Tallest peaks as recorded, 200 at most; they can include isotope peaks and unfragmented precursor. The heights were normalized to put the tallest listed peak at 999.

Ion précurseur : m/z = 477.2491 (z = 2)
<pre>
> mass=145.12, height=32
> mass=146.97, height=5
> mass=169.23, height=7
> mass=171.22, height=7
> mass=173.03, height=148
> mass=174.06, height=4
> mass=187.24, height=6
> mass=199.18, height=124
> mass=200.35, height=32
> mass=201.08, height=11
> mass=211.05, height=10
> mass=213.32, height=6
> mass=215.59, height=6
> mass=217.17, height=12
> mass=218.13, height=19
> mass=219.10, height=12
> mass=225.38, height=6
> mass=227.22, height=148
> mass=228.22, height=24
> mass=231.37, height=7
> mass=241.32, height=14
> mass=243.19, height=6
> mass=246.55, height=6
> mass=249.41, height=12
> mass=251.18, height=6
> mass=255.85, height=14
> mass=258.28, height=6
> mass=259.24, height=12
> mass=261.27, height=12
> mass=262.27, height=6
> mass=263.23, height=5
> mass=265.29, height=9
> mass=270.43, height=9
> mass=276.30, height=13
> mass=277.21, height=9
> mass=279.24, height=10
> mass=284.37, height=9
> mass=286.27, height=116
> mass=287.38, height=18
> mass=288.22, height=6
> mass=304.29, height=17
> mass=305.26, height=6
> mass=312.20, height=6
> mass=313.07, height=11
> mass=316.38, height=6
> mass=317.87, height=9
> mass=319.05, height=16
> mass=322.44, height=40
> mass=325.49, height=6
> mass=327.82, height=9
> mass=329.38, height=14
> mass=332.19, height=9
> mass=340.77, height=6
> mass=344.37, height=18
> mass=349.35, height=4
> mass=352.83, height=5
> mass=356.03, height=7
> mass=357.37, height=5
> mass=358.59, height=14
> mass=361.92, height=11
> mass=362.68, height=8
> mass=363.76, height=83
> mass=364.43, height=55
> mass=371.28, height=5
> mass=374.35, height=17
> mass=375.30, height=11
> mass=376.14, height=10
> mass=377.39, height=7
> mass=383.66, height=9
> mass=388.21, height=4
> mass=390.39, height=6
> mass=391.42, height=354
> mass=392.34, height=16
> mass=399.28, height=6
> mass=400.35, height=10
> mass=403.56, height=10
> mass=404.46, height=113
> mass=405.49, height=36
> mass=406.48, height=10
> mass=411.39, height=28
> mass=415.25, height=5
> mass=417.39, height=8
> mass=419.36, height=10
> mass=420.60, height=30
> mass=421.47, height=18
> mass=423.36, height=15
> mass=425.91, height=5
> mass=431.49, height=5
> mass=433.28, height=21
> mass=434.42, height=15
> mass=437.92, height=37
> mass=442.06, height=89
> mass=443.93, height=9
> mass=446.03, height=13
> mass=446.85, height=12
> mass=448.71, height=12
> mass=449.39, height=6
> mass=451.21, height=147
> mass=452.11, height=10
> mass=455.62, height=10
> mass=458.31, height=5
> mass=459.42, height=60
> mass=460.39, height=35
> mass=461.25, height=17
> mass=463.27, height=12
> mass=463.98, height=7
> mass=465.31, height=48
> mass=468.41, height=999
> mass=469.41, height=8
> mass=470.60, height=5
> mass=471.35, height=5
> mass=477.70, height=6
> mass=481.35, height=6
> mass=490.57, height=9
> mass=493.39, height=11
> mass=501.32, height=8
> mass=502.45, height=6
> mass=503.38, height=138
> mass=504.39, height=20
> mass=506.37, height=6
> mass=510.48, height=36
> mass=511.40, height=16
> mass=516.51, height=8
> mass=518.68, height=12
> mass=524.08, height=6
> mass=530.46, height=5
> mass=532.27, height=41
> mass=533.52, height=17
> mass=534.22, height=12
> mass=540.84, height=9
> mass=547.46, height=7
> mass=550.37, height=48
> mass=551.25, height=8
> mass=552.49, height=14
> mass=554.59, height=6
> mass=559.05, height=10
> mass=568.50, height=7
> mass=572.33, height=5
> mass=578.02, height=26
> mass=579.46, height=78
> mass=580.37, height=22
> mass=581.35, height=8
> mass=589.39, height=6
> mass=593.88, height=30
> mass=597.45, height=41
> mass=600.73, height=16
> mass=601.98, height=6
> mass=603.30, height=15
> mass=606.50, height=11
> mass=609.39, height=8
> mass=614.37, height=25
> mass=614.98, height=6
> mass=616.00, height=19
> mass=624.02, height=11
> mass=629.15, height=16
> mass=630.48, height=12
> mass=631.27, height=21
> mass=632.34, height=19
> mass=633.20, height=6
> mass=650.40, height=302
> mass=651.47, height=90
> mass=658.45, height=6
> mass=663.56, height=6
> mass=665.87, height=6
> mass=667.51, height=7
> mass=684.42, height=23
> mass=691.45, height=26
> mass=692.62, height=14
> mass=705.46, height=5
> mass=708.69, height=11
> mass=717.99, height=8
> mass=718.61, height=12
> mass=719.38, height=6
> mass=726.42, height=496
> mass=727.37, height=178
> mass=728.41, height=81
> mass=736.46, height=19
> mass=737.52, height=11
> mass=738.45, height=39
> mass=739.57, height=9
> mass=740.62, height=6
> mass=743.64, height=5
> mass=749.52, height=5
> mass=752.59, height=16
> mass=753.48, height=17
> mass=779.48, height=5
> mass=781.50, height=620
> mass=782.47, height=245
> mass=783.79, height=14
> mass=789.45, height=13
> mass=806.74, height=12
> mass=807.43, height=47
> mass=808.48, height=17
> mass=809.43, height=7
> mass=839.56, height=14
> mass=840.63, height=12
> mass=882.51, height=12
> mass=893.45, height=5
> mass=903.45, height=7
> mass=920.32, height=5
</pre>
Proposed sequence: ATMFVWAK (prob. 99%)
Mods: none
Chemical formula: C46H68N10O10S
Calculated monoisotopic mass: 952.4841 Da
Share of listed intensity explained: 53%
Bonds covered: 6 of 7
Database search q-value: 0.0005
Precursor neutral mass: 952.484 Da
Order not fixed by the main ion series: W6-A7
Peaks accounted for:
a2: 145.12
b2: 173.03
b3-H2O: 286.27
y6(2+): 391.42
y3: 404.46
y3 M+1: 405.49
b4-H2O: 433.28
y7(2+): 442.06
b4: 451.21
b4 M+1: 452.11
parent-H2O(2+): 468.41
y4: 503.38
y4 M+1: 504.39
b5-H2O: 532.27
b5: 550.37
b5 M+1: 551.25
y5: 650.40
y5 M+1: 651.47
y6: 781.50
y6 M+1: 782.47
b7: 807.43
b7 M+1: 808.48

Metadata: The study covers Bathymodiolus thermophilus and Bathymodiolus azoricus. Recorded for this sample: material: gill tissue. Digestion was done with trypsin. Fragment tolerance: 0.5 m/z.